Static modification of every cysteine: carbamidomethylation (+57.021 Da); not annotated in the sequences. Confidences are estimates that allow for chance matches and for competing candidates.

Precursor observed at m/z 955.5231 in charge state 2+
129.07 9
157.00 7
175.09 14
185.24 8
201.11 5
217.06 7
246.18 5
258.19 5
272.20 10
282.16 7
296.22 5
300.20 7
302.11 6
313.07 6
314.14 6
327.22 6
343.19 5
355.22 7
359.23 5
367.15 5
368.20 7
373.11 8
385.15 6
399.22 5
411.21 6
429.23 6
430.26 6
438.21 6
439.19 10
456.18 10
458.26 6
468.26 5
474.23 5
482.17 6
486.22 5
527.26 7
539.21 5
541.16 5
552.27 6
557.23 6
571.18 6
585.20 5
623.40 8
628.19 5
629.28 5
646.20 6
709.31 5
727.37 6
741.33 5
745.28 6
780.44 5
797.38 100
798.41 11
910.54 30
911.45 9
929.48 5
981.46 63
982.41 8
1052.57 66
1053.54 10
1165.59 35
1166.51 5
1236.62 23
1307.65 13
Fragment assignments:
mz,ion
175.09,y1 +R
246.18,y2 +A
359.23,y3 +L
430.26,y4 +A
629.28,y6 +AQ
797.38,y8 +PA
910.54,y9 +L
981.46,y10 +A
1052.57,y11 +A
1165.59,y12 +L
1236.62,y13 +A
1307.65,y14 +A
272.20,b3 +GVD
373.11,b4 +T
474.23,b5 +T
745.28,b8 +EAA
929.48,b10 +LA
541.16,y5-NH3
780.44,y8-NH3
355.22,b4-H2O
456.18,b5-H2O
585.20,b6-H2O
727.37,b8-H2O
129.07,a2
646.20,a7
798.41,y8 isotope
911.45,y9 isotope
1053.54,y11 isotope
1166.51,y12 isotope
Candidates:
* GVDTTEAALAALPAAQALAR (confidence 0.99)
PTMs: none
Molecular formula: C82H140N24O28
Theoretical neutral mass: 1909.0269 Da
Precursor mass error: +2.5 ppm
Backbone bonds with an ion: 15 of 19
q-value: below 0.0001
Neutral mass: 1909.032 Da

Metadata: The material is from Salmonella phage SPN3US. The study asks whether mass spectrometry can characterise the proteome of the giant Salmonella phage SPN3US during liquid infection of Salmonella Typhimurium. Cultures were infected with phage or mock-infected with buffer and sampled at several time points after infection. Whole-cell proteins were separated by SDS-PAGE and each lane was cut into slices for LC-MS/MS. Conditions of this sample: material: cells; medium: M9CA medium with glucose. Proteins were proteolysed with trypsin. The instrument in this experiment was Orbitrap Fusion Lumos. Expect fragment mass errors of up to 0.5 m/z.